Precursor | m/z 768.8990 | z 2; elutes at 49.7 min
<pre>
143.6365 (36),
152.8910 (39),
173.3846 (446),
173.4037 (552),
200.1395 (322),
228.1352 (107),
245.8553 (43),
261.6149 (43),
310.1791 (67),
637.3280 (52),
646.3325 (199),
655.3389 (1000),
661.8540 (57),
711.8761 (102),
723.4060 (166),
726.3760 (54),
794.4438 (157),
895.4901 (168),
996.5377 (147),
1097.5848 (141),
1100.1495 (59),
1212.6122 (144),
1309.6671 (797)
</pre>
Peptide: unknown
Observed mass: 1535.783 Da

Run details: The sample derives from Ferrimicrobium acidiphilum DSM 19497. Experimental condition: run type: fraction series; strain: DSM 19497; material: cells; fraction: basic reverse phase fraction 07. Cleaved with trypsin. Fragment spectra were generated by HCD and measured on Orbitrap Fusion.